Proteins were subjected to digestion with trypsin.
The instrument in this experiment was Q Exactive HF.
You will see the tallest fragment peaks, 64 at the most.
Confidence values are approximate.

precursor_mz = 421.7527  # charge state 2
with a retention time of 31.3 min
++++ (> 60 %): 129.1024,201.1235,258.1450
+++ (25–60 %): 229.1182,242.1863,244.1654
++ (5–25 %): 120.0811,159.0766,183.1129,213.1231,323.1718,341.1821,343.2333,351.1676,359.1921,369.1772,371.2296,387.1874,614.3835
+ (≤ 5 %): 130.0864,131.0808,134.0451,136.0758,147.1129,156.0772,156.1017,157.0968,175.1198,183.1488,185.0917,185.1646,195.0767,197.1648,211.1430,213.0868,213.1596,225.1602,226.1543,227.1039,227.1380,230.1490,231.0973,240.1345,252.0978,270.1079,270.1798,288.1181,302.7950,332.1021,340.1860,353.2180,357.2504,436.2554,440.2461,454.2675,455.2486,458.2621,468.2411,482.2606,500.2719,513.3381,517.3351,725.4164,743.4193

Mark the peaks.
244.1654  y2 +KP
357.2504  y3 +I
513.3381  y5 +GV
614.3835  y6 +T
743.4193  y7 +E
229.1182  b2 +VE
387.1874  b4 +TG
226.1543  y2-H2O
227.1380  y2-NH3
725.4164  y7-H2O
369.1772  b4-H2O
468.2411  b5-H2O
201.1235  a2
359.1921  a4
240.1345  internal TGV-H2O
258.1450  internal TGV
270.1079  internal ETG-H2O
270.1798  internal GVI
288.1181  internal ETG
371.2296  internal TGVI

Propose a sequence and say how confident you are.
VETGVIKP (99%)

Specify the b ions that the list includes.
b2 and b4.

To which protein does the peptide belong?
Elongation factor 1-alpha (IFM46972_08365, A0A8H3PET7, Aspergillus udagawae), residues 300 to 307 (not unique: other genes encoding it, 4).

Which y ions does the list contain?
y2, y3, y5, y6 and y7.